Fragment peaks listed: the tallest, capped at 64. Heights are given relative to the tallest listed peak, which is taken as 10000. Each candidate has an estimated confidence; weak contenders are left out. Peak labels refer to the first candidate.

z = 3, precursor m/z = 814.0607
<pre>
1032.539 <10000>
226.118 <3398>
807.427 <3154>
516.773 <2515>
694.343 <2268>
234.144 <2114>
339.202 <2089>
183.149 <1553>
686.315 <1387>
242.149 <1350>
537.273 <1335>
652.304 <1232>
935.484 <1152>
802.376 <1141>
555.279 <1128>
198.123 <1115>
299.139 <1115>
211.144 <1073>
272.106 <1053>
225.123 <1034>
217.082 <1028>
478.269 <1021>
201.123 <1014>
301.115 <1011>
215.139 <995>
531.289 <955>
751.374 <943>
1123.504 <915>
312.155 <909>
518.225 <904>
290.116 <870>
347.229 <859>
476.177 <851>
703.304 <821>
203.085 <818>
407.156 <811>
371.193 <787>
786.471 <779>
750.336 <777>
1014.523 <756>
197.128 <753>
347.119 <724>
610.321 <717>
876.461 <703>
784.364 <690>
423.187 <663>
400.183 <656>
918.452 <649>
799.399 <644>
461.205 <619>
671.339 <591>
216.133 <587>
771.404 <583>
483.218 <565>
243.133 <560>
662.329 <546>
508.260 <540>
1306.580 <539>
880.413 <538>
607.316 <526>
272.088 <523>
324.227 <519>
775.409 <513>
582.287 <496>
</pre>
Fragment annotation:
234.14 → y2
347.23 → y3
478.27 → y4
607.32 → y5
694.34 → y6
807.43 → y7
935.48 → y8
1032.54 → y9
516.77 → y9(2+)
203.09 → b2
290.12 → b3
518.23 → b5
703.30 → b7
802.38 → b8
216.13 → y2-18
918.45 → y8-17
1014.52 → y9-18
508.26 → y9-17(2+)
272.11 → b3-18
784.36 → b8-18
183.15 → internal LP-28
198.12 → internal PQ-28
211.14 → internal LP
217.08 → internal SE
226.12 → internal PQ
242.15 → internal QL
301.12 → internal DGQ
339.20 → internal LPQ
347.12 → internal GSDS
400.18 → internal DGQV
407.16 → internal FGSD
461.21 → internal LSEM
555.28 → internal PQLSE
686.32 → internal PQLSEM
Best match: MASIDGQVFGSDSLPQLSEMLSK
Estimated confidence: 99%
Close rivals: none
Molecular formula: C104H170N26O37S2
Calculated mass: 2439.1662 Da
Mass error: -2.4 ppm
Cleavages seen: 13 of 22
From protein: Large ribosomal subunit protein uL10 (rplJ, Q8KG17)
Residues: 110-132
Organism: Chlorobaculum tepidum
Precursor neutral mass: 2439.160 Da
Stretches of unproven order: M1-A2, I4-D5, G6-Q7, F9-L14, S22-K23
Probable second peptide in the scan: ISHLGYYDELDM(ox)LTLMGGLER, 3+, precursor 814.73. Ions: b2 201.12, y5 531.29, y6 662.33, y7 775.41, y8 876.46

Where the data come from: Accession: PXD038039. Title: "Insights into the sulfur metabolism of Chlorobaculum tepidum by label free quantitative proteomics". Origin (species): Chlorobaculum tepidum TLS. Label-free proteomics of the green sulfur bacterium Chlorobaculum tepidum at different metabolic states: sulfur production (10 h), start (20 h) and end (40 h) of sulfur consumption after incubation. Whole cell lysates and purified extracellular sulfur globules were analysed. Sample details: material: whole cell lysate; time: 40 hours post incubation. The proteins underwent trypsin digestion. The fragmentation method was HCD.